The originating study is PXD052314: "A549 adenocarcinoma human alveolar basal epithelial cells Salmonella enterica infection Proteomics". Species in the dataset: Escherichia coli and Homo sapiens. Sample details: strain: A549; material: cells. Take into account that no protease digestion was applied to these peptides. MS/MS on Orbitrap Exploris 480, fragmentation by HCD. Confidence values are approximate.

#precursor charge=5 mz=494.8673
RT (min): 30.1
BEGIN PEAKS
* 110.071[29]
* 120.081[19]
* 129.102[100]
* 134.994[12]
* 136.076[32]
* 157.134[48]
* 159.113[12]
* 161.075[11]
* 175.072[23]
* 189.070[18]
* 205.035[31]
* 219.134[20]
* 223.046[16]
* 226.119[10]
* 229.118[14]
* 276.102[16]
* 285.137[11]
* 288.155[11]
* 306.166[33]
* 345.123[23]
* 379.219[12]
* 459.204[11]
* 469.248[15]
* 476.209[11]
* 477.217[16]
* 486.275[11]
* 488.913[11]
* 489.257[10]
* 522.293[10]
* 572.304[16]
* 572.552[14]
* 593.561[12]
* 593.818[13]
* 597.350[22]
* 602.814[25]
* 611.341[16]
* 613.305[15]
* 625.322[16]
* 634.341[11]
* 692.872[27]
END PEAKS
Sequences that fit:
1) ALKFHPDKNKSPQAEEKFKEV (uncertain, 60%)
What each peak is: 110.071 -> Imm-H | 120.081 -> Imm-F | 157.134 -> a(2)+ | 229.118 -> y(2)-H2O+ | 522.293 -> y(4)+ | 593.818 -> y(10)-H2O++ | 597.350 -> b(5)+ | 602.814 -> y(10)++ | 625.322 -> y(16)+++